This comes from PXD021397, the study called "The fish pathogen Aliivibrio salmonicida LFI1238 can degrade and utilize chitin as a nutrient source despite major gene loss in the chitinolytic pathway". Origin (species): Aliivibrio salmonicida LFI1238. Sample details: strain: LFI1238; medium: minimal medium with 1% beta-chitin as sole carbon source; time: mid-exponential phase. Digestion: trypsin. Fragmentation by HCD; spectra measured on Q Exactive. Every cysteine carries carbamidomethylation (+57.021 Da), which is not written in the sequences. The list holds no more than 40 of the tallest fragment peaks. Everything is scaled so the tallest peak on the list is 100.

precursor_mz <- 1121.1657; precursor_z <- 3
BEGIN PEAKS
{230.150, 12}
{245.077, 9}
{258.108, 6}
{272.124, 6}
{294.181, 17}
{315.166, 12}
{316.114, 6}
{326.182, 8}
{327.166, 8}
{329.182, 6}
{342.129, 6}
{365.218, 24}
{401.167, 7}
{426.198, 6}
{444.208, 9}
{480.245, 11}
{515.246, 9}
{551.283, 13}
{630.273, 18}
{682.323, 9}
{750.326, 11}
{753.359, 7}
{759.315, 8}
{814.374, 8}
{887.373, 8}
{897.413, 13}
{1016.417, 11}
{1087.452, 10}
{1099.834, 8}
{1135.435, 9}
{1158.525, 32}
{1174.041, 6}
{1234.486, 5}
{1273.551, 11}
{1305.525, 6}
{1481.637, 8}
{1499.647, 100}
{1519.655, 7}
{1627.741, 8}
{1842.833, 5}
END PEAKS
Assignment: AKDEADEQEAM[Oxidation]ATLNTKPEDGGFGSAMADAFK
Confidence in the match: near certain
Precursor mass error: -0.3 ppm | Intensity explained: 91% | Backbone bonds with an ion: 22 of 31 | Species: Aliivibrio salmonicida | Precursor neutral mass: 3360.475 Da
Identified fragments:
int(TK)	230.150
int(DE)	245.077
int(EQ)	258.108
y2	294.181
b3	315.166
int(DEA)	316.114
int(TLN)	329.182
int(PED)	342.129
y3	365.218
b4-H2O	426.198
b4	444.208
y4	480.245
b5	515.246
y5	551.283
b6	630.273
y6	682.323
y15++	750.326
y7	753.359
b7	759.315
y16++	814.374
b8	887.373
y9	897.413
b9	1016.417
b10	1087.452
precursor-CH4SO+++	1099.834
y12	1158.525
b11	1234.486
y13	1273.551
b12	1305.525
y15-H2O	1481.637
y15	1499.647
b14	1519.655
y16	1627.741
y18	1842.833